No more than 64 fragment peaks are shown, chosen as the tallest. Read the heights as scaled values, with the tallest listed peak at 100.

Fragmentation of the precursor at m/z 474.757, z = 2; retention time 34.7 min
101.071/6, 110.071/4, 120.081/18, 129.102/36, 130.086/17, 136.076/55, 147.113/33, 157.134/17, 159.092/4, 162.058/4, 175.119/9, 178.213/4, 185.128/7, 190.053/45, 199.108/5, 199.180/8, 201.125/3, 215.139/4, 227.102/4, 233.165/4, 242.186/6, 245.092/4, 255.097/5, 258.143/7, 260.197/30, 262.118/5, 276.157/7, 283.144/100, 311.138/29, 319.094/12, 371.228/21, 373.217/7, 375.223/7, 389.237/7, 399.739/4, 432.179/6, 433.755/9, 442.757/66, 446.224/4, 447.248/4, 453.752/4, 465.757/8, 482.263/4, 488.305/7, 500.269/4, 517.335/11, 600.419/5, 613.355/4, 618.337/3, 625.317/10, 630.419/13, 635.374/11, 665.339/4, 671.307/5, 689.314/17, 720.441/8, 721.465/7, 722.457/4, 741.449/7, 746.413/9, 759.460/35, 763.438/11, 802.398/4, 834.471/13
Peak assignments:
y1+ 147.113
y2+ 260.197
y3+ 389.237
y4+ 517.335
y5+ 630.419
y6+ 759.460
b1+ 190.053
b2+ 319.094
b3+ 432.179
b5+ 689.314
b6+ 802.398
y1-H2O+ 129.102
y1-NH3+ 130.086
y2-H2O+ 242.186
y3-H2O+ 371.228
y6-H2O+ 741.449
b2-CH4SO+ 255.097
b5-CH4SO+ 625.317
b5-H2O+ 671.307
a1+ 162.058
precursor-CH4SO++ 442.757
precursor-H2O++ 465.757
int ELKE 500.269
Proposed peptide: (+42.01)-M(+15.99)ELKELK
Confidence in the match: 0.90
Other candidates: none
Modifications: acetylation on the N-terminus and oxidation on M1
Calculated mass: 947.4998 Da
Explained intensity: 48%
Backbone bonds with an ion: 6 of 6
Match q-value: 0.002
Precursor neutral mass: 947.499 Da
Residues the ladder does not order: none

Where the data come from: Data were collected with HCD fragmentation on Orbitrap Fusion ETD. Material: synthetic peptides.